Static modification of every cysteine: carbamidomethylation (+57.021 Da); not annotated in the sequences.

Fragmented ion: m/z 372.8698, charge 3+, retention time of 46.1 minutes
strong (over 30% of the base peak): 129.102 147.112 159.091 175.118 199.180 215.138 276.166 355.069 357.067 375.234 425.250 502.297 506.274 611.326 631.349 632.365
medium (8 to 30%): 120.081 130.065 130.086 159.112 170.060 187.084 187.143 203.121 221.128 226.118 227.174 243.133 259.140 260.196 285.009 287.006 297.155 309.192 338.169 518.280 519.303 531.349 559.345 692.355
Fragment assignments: y1 175.118, y2 276.166, y3 375.234, y4 506.274, y5 692.355, b5 425.250, b6 611.326, y2-NH3 259.140, y5-NH3++ 338.169, b3-H2O++ 120.081, internal-AGP 226.118, internal-AGPA 297.155, imm(W) 159.091
Proposed peptides:
1. KAGPAWMVTR: almost certain, 99%
Molecular formula: C50H81N15O12S; Error: -3.1 ppm; Explained intensity: 38%; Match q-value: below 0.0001

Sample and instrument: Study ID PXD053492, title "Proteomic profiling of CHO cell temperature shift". Species: Cricetulus griseus. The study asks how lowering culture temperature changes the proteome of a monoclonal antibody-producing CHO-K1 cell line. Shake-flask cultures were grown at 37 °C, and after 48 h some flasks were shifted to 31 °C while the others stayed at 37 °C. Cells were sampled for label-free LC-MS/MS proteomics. Recorded for this sample: strain: CHO-K1 (monoclonal antibody producing); material: cells; medium: SFM-II; treatment: 37 °C (no shift). Digestion enzyme: trypsin. Spectra were acquired by HCD fragmentation; the instrument was Orbitrap Eclipse.